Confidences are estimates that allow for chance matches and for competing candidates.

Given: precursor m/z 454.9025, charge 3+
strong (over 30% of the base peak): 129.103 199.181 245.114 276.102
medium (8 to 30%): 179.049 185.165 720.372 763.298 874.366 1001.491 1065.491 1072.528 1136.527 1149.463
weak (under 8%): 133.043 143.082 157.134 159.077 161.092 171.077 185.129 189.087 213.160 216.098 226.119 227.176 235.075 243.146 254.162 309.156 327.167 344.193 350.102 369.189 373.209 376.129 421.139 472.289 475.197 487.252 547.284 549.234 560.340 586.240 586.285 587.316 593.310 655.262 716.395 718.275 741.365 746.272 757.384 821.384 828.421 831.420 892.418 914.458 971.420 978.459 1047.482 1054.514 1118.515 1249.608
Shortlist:
1. ILASM[+15.9949]DKTNKPE (prob. 99%)
Modified residues: oxidation on M5; Formula: C57H99N15O21S; Calculated mass: 1361.6861 Da; Bond coverage: 9 of 11; Protein match: Synaptonemal complex protein 4 (syp-4, Q9N5K3); Species: Caenorhabditis elegans; Precursor neutral mass: 1361.686 Da; Order taken from the database: K7-T8, P11-E12
What each peak is:
245.114	y2+
373.209	y3+
487.252	y4+
716.395	y6+
831.420	y7+
978.459	y8+
1065.491	y9+
1136.527	y10+
1249.608	y11+
227.176	b2+
914.458	y8-CH4SO+
1001.491	y9-CH4SO+
1047.482	y9-H2O+
1072.528	y10-CH4SO+
1118.515	y10-H2O+
199.181	a2+
344.193	internal KTN
350.102	internal SM[+15.9949]D
421.139	internal ASM[+15.9949]D
472.289	internal KTNK

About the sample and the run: The sample was taken from Caenorhabditis elegans. The sample: strain: syp-4::ha(ie29); gfp::cosa-1(meIs8); genotype: HA-tagged SYP-4, GFP-tagged COSA-1; material: meiotic nuclei from germline; time: young adult (48 hours after L1); medium: peptone-enriched nematode growth medium with E. coli OP50; treatment: bait: anti-HA antibody (SYP-4::HA); extract: anti-HA immunoprecipitation, in-gel digestion. Proteins were digested with chymotrypsin.